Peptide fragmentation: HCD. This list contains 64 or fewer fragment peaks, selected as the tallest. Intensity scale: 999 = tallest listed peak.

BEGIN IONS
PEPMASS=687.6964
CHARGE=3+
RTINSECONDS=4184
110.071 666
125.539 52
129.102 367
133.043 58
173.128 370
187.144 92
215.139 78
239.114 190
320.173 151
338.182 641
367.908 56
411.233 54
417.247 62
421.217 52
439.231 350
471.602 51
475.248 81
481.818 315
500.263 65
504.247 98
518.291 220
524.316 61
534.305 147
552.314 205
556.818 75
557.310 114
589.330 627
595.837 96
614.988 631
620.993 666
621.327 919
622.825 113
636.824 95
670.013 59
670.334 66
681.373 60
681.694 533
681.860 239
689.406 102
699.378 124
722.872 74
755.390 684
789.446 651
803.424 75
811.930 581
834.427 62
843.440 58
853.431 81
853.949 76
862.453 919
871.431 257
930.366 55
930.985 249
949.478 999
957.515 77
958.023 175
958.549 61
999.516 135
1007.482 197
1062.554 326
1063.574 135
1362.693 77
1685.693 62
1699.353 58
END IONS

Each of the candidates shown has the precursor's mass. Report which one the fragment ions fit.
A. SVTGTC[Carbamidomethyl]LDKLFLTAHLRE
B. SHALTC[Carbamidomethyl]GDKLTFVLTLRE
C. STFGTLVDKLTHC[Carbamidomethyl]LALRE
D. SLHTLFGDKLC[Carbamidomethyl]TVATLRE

D

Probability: 0.99
Annotation: 949.478 y8, 621.327 y16 3+ iso1, 862.453 y15 2+, 755.390 y13 2+, 110.071 imm(H), 620.993 y16 3+, 789.446 y7, 338.182 b3, 589.330 y5, 811.930 y14 2+, 681.694 precursor-H2O 3+, 173.128 a2, 439.231 b4, 1062.554 y9, 871.431 b8, 930.985 y16 2+, 681.860 y12 2+, 518.291 y4, 552.314 b5, 239.114 internal-HT, 320.173 b3-H2O, 534.305 b5-H2O, 999.516 b9, 699.378 b6, 595.837 y10 2+, 636.824 b11 2+, 187.144 internal-TL-CO, 475.248 y8 2+, 853.431 b8-H2O, 215.139 internal-TL, 1362.693 y12, 957.515 b17 2+, 853.949 y15-NH3 2+, 803.424 y14-NH3 2+, 556.818 b10 2+, 500.263 b9 2+, 417.247 y3, 524.316 a5, 681.373 b6-H2O, 133.043 imm(C(cam)), 843.440 a8, 411.233 a4, 421.217 b4-H2O